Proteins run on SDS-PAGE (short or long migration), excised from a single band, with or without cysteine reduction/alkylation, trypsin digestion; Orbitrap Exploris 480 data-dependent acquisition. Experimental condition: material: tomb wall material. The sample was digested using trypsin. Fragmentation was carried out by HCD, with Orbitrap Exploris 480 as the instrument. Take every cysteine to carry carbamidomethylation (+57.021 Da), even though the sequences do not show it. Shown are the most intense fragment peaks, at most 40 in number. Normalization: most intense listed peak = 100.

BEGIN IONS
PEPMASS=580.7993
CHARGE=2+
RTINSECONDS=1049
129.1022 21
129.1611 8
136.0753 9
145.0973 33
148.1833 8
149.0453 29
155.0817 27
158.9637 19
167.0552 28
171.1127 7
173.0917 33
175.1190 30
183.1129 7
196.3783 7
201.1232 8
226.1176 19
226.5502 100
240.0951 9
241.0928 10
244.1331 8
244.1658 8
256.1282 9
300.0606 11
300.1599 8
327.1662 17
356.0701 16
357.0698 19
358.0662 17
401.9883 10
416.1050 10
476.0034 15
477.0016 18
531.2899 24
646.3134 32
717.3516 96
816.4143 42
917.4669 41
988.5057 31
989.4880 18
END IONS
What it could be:
  ATATVADEQVR 0.99
Mods: none
Elemental formula: C47H81N15O19
Precursor mass error: +0.6 ppm
Backbone bonds with an ion: 7 of 10
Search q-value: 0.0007
Neutral mass: 1159.584 Da
Order taken from the database: A1-T2, E8-V10
Labelled peaks:
y1 175.1190
y4 531.2899
y5 646.3134
y6 717.3516
y7 816.4143
y8 917.4669
y9 988.5057
b2 173.0917
b2-H2O 155.0817
b3-H2O 226.1176
b4-H2O 327.1662
a2 145.0973
internal VA 171.1127
internal TV-H2O 183.1129
internal TV 201.1232